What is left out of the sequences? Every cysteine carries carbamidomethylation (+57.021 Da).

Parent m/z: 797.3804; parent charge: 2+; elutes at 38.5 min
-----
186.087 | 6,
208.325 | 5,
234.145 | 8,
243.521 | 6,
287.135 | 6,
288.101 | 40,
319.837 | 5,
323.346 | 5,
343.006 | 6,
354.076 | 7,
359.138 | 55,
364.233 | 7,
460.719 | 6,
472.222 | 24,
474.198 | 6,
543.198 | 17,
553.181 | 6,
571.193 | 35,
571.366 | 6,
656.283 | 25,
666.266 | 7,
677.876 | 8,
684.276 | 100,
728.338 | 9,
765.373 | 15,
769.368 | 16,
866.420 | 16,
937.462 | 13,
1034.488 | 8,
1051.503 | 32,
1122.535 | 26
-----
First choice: [Acetyl]-MNALANATSSSQAASK
Confidence in the match: confident, 99%
Molecular formula: C63H108N20O26S | Calculated mass: 1592.7464 Da | Precursor error: -0.1 ppm | Cleavages seen: 8 of 15 | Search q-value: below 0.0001 | Observed mass: 1592.746 Da
Explained peaks:
mz,ion
234.15,y2
765.37,y8
866.42,y9
937.46,y10
1051.50,y11
1122.54,y12
288.10,b2
359.14,b3
472.22,b4
728.34,b7
460.72,y10-NH3++
186.09,NA internal
287.14,NAT internal

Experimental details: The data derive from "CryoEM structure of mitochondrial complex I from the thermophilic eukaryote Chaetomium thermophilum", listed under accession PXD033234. Sampled organism(s): Thermochaetoides thermophila. The sample: material: purified mitochondrial complex I. The peptides come from proteins digested with trypsin. Mass spectrometer Orbitrap Fusion Lumos, fragmentation HCD.